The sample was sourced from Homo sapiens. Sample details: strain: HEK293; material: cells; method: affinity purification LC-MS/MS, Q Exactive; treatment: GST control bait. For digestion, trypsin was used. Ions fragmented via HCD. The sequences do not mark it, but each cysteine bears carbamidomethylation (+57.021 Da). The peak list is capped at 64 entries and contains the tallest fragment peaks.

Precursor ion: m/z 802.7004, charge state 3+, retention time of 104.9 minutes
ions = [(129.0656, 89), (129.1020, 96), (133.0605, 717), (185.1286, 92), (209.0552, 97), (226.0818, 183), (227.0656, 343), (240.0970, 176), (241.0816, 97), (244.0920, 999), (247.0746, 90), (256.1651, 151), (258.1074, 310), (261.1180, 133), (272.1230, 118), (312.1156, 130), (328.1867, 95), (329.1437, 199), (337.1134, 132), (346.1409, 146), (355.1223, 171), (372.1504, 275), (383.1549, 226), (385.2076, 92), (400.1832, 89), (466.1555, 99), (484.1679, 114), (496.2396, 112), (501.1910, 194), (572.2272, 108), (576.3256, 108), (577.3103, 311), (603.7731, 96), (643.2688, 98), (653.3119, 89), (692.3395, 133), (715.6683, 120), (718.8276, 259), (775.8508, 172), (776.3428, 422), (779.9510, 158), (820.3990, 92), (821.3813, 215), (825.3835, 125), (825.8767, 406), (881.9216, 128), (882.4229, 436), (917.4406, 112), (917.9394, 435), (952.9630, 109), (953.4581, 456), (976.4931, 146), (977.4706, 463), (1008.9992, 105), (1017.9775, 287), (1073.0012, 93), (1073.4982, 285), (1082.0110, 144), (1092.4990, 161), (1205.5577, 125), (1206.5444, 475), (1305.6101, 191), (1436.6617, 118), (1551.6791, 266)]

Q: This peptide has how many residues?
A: It contains 21 residues.

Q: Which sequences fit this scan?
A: DQQEAALVDMVN[Deamidated]DGVEDLRCK, near certain, 99%

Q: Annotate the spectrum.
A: 129.1020: y1-H2O+ | 185.1286: int. AL | 226.0818: b2-H2O+ | 227.0656: b2-NH3+ | 240.0970: int. QE-H2O | 244.0920: b2+ | 247.0746: int. DM | 256.1651: int. AAL | 258.1074: int. QE | 272.1230: int. EAA | 328.1867: int. LVD | 329.1437: int. QEA | 346.1409: int. VDM | 355.1223: b3-NH3+ | 372.1504: b3+ | 385.2076: int. EAAL | 400.1832: int. QEAA | 484.1679: b4-NH3+ | 501.1910: b4+ | 572.2272: b5+ | 576.3256: y4+ | 603.7731: y10++ | 643.2688: b6+ | 653.3119: y11++ | 718.8276: y12++ | 776.3428: y13++ | 820.3990: y6+ | 825.8767: y14++ | 882.4229: y15++ | 917.9394: y16++ | 953.4581: y17++ | 976.4931: y8+ | 1017.9775: y18++ | 1073.0012: y19-H2O++ | 1073.4982: y9-H2O+ | 1082.0110: y19++ | 1206.5444: y10+ | 1305.6101: y11+ | 1436.6617: y12+ | 1551.6791: y13+